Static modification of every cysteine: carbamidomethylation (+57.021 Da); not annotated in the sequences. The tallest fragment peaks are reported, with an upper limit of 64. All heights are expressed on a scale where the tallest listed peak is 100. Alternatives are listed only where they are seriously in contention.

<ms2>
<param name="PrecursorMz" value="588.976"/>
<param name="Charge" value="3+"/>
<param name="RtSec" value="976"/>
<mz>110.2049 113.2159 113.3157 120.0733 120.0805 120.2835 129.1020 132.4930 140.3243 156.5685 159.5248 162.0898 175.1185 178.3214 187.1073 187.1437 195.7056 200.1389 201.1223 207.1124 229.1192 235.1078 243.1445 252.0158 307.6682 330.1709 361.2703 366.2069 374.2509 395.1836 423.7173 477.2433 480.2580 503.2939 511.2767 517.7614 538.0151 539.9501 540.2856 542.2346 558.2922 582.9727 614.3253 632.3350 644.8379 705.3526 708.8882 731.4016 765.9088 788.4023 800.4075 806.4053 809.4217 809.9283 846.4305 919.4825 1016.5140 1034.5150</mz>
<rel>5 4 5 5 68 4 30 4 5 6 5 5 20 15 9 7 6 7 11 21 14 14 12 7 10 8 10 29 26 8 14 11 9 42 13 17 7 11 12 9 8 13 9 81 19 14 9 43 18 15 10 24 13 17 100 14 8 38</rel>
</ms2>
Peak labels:
* 175.12 = y1
* 374.25 = y3
* 503.29 = y4
* 632.34 = y5
* 731.40 = y6
* 366.21 = y6++
* 846.43 = y7
* 423.72 = y7++
* 480.26 = y8++
* 644.84 = y11++
* 708.89 = y12++
* 765.91 = y13++
* 809.42 = y14++
* 539.95 = y14+++
* 235.11 = b2
* 477.24 = b4
* 705.35 = b6
* 806.41 = b7
* 919.48 = b8
* 1034.52 = b9
* 517.76 = b9++
* 243.14 = y4-H2O++
* 614.33 = y5-H2O
* 307.67 = y5-H2O++
* 800.41 = y14-H2O++
* 788.40 = b7-H2O
* 1016.51 = b9-H2O
* 558.29 = b10-H2O++
* 207.11 = a2
* 582.97 = precursor-H2O+++
* 200.14 = internal AK
* 201.12 = internal VE-CO
* 229.12 = internal VE
* 120.08 = imm F
* 540.29 = y14+++ isotope
* 809.93 = y14++ isotope
Top hit: FSNKVETIDVEEAKR (secure)
Mods: none; Formula: C76H125N21O27; Calculated monoisotopic mass: 1763.9054 Da; Matched intensity: 82%; Bond coverage: 12 of 14; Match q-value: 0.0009; Source protein: DNA replication licensing factor mcm4-B (mcm4-b, P30664); Neutral mass: 1763.906 Da; Order not fixed by the main ion series: V5-E6, A13-K14

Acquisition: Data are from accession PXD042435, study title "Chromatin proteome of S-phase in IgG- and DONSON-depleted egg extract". The sample analysed here came from Xenopus laevis. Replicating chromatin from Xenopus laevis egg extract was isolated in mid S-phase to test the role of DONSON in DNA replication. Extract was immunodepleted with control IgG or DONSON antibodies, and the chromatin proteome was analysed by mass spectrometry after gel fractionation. Sample conditions: material: egg extract replicating chromatin; fraction: band 06. The digest was prepared with trypsin. The experiment used Orbitrap Fusion Lumos as its mass spectrometer.